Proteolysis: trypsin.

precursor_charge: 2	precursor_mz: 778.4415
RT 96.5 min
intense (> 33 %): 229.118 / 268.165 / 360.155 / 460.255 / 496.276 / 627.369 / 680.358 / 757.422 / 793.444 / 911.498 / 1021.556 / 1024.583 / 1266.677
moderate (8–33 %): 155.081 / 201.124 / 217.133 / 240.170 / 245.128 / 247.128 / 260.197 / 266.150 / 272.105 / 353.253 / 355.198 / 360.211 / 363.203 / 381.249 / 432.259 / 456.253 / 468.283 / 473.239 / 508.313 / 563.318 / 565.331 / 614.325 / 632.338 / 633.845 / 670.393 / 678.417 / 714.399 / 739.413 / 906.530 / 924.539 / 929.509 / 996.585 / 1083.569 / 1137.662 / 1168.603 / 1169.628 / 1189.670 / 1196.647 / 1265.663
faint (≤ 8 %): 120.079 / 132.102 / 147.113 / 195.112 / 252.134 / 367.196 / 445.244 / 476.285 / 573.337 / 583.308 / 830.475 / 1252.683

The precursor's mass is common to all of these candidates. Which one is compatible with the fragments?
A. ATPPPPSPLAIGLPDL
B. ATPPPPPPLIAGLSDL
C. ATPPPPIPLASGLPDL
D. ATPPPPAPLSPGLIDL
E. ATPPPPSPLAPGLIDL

D fits best. Matching b and y ions: 6 for A, 4 for B, 4 for C, 12 for D and 9 for E.

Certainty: secure, 99%
Ions assigned: 132.102 [y1], 247.128 [y2], 360.211 [y3], 627.369 [y6], 714.399 [y7], 924.539 [y9], 1189.670 [y12], 367.196 [b4], 632.338 [b7], 929.509 [b10], 1083.569 [b12], 1196.647 [b13], 229.118 [y2-H2O], 906.530 [y9-H2O], 155.081 [b2-H2O], 252.134 [b3-H2O], 614.325 [b7-H2O], 911.498 [b10-H2O], 266.150 [internal PPA], 268.165 [internal PGL], 355.198 [internal LSPG], 363.203 [internal PPPA], 381.249 [internal PGLI], 460.255 [internal PPPPA], 476.285 [internal PPAPL], 496.276 [internal PGLID], 563.318 [internal PPAPLS], 565.331 [internal PLSPGL], 573.337 [internal PPPAPL]